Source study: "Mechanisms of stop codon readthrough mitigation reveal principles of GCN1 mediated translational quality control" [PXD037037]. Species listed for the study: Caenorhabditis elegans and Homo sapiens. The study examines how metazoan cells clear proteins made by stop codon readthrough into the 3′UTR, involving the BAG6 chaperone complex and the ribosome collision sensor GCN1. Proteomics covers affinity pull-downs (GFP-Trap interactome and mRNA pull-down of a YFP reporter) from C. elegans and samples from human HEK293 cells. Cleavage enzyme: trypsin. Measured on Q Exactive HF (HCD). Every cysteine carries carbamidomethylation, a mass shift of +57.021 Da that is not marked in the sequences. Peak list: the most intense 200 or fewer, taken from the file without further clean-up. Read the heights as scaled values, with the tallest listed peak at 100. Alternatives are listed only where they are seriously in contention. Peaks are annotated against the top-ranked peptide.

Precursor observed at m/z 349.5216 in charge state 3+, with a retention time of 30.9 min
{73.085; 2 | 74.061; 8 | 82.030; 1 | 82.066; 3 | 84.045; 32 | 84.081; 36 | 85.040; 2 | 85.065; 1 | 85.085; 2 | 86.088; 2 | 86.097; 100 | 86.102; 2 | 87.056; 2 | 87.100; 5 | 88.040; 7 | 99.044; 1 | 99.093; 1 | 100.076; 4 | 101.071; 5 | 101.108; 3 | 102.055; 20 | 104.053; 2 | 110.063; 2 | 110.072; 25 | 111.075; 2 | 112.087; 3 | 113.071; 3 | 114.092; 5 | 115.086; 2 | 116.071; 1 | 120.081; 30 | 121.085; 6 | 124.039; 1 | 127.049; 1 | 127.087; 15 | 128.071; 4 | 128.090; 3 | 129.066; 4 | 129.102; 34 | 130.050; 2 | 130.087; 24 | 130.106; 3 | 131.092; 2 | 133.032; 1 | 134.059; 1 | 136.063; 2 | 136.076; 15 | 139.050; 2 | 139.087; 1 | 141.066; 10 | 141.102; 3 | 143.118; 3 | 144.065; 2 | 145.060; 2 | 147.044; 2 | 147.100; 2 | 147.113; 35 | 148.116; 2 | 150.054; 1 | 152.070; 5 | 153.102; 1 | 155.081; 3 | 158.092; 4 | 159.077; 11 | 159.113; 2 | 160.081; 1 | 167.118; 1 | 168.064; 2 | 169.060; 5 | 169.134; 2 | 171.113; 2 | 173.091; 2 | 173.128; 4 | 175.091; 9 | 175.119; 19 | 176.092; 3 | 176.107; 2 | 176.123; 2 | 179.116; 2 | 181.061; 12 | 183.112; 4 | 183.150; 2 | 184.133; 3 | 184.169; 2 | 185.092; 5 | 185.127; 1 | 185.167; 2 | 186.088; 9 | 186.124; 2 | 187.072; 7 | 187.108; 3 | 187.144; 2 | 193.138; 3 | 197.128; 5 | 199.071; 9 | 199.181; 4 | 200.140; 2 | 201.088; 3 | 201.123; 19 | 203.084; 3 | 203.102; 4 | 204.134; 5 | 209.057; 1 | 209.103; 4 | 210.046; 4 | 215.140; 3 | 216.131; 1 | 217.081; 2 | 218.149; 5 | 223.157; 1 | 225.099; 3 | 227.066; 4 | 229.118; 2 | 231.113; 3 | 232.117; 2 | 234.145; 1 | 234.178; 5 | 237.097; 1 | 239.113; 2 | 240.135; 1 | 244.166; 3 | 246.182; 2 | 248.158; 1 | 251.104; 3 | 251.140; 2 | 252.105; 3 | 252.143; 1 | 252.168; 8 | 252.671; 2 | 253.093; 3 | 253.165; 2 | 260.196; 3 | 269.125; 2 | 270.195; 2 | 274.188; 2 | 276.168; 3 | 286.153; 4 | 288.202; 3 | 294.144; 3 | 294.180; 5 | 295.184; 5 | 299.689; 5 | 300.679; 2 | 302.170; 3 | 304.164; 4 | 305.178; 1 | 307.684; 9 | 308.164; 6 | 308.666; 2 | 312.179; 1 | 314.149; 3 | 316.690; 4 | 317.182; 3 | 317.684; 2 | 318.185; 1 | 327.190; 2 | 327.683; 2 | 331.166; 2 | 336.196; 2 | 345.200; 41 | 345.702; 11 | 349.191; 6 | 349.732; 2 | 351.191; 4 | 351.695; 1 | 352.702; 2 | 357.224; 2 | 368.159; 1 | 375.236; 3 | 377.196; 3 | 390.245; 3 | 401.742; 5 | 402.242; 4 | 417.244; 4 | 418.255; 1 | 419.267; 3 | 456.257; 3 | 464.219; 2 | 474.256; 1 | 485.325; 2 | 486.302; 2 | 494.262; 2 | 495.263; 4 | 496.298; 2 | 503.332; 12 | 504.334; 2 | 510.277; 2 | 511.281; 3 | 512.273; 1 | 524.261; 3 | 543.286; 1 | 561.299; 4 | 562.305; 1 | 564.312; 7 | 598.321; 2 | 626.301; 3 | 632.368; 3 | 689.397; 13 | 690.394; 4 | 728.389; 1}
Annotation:
y1 +K: 147.113
y1²⁺: 74.061
y2 +S: 234.145
y3 +R: 390.245
y4 +I: 503.332
y4²⁺: 252.168
y5 +E: 632.368
y5²⁺: 316.690
y6 +G: 689.397
y6²⁺: 345.200
y7²⁺ +L: 401.742
y1-H2O: 129.102
y1-NH3: 130.087
y2-H2O: 216.131
y4-H2O: 485.325
y4-NH3: 486.302
y5-H2O²⁺: 307.684
y6-H2O²⁺: 336.196
b2-H2O: 227.066
a1: 102.055
a2: 217.081
internal IRS: 357.224
internal GEIR: 456.257
imm. E-H2O: 84.045
imm. K-NH3: 84.081
imm. L/I: 86.097
imm. D: 88.040
imm. K: 101.108
imm. R-NH3: 112.087
imm. K-NH3+i: 85.085
imm. L/I+i: 87.100
y1-H2O+i: 130.106
y1-NH3+i: 131.092
y1+i: 148.116
y4²⁺+i: 252.671
y6²⁺+i: 345.702
y7²⁺+i: 402.242
y4+i: 504.334
Top hit: EDLGEIRSK (near certain)
Calculated mass: 1045.5404 Da | Precursor mass error: +2.5 ppm | Share of listed intensity explained: 44% | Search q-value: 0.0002 | Species: Caenorhabditis elegans | Precursor neutral mass: 1045.543 Da